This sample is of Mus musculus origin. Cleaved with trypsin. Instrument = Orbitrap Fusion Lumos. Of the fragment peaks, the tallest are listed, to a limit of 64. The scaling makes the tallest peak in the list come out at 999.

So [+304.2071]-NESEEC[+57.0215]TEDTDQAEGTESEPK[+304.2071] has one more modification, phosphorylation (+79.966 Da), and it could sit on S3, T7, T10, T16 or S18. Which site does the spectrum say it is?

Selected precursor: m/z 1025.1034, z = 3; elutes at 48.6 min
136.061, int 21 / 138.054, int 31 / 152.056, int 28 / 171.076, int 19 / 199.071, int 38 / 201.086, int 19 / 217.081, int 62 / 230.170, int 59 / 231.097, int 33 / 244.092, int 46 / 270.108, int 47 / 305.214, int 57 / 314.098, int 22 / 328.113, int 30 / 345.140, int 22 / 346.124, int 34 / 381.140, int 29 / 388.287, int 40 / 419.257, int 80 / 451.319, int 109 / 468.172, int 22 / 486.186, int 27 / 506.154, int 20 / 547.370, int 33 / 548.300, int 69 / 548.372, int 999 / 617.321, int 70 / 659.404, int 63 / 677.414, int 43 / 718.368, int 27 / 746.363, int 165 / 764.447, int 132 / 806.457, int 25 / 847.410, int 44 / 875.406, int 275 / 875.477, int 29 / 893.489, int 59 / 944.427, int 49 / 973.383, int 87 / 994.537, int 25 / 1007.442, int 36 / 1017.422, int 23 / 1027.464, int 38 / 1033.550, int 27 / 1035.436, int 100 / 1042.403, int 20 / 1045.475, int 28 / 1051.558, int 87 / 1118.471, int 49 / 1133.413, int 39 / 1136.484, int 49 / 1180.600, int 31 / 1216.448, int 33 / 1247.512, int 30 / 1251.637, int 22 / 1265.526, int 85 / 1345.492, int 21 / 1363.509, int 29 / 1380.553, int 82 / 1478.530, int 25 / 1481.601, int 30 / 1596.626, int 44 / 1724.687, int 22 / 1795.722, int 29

The site turns out to be S3: [+304.2071]-NES[+79.9663]EEC[+57.0215]TEDTDQAEGTESEPK[+304.2071]. b5+ at 973.383 and b6+ at 1133.413 can be matched with the modification on S3, but not with it on T7. The observation of b5+ at 973.383, b6+ at 1133.413 and b8+ at 1363.509 is consistent with S3 and inconsistent with T10. A fit to b5+ at 973.383, y7+ at 1051.558 and b6+ at 1133.413 is obtained with S3 and not with T16.

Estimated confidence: 99%
Peak labels: 451.319 = y1+, 548.372 = y2+, 677.414 = y3+, 764.447 = y4+, 893.489 = y5+, 994.537 = y6+, 1051.558 = y7+, 1180.600 = y8+, 1251.637 = y9+, 419.257 = b1+, 548.300 = b2+, 973.383 = b5+, 1133.413 = b6+, 1363.509 = b8+, 1478.530 = b9+, 659.404 = y3-H2O+, 875.477 = y5-H2O+, 1033.550 = y7-H2O+, 617.321 = b3-H3PO4+, 746.363 = b4-H3PO4+, 875.406 = b5-H3PO4+, 1035.436 = b6-H3PO4+, 1136.484 = b7-H3PO4+, 1216.448 = b7-H2O+, 1265.526 = b8-H3PO4+, 1345.492 = b8-H2O+, 1380.553 = b9-H3PO4+, 1481.601 = b10-H3PO4+, 1596.626 = b11-H3PO4+, 1724.687 = b12-H3PO4+, 1795.722 = b13-H3PO4+, 199.071 = DT-H2O internal, 201.086 = AE internal, 217.081 = DT internal, 231.097 = TE internal, 244.092 = DQ internal, 328.113 = TED-H2O internal, 345.140 = TDQ internal, 346.124 = TED internal, 506.154 = C[+57.0215]TED internal, 305.214 = intact tag